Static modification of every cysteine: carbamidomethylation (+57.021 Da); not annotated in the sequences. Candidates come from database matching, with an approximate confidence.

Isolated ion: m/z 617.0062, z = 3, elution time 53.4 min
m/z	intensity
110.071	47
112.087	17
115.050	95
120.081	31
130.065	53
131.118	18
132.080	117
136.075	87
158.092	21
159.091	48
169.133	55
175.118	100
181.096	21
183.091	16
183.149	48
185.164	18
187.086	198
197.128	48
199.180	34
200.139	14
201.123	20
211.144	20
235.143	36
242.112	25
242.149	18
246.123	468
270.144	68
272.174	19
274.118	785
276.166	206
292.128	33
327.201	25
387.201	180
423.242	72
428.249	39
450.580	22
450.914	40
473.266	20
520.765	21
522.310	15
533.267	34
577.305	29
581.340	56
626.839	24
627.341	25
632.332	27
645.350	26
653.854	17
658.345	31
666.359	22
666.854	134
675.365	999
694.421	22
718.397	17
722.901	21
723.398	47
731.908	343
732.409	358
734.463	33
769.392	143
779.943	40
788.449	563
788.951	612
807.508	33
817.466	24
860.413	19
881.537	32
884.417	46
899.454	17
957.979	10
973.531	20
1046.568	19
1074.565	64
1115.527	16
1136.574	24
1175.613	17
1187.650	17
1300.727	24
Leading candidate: SWLLPVIRDHVQETR
ID confidence: 99%
Other candidates: none found
Monoisotopic mass: 1848.0006 Da
Precursor mass error: -2.1 ppm
Intensity explained: 78%
Cleavages seen: 13 of 14
Source protein: RRP12-like protein (RRP12, Q5JTH9)
Location: 567-581
Organism: Homo sapiens
Ion assignments:
imm. H: 110.071
imm. R-NH3: 112.087
y1-NH3: 158.092
imm. W: 159.091
internal PV-CO: 169.133
y1: 175.118
internal LP-CO: 183.149
internal PV: 197.128
internal LP: 211.144
a2: 246.123
b2: 274.118
y2: 276.166
b3: 387.201
y8^2+: 520.765
y4: 533.267
y9^2+: 577.305
internal PVIRD: 581.340
y10^2+: 626.839
y10^2+ iso1: 627.341
y5: 632.332
y11-H2O^2+: 666.359
y11-NH3^2+: 666.854
y11^2+: 675.365
internal PVIRDH: 718.397
b12^2+: 722.901
y12-NH3^2+: 723.398
y12^2+: 731.908
y12^2+ iso1: 732.409
y6: 769.392
y13-NH3^2+: 779.943
y13^2+: 788.449
y13^2+ iso1: 788.951
y7: 884.417
y9-NH3: 1136.574

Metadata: The sample was obtained from Homo sapiens. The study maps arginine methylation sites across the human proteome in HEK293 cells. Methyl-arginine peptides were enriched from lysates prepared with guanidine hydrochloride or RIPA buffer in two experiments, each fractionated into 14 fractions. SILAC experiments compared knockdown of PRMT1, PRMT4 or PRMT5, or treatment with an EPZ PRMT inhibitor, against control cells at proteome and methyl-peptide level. Experimental condition: strain: HEK293; material: cells; extract: total proteome; method: SILAC labelling; fraction: 06. Protease used: trypsin. Acquired with HCD fragmentation.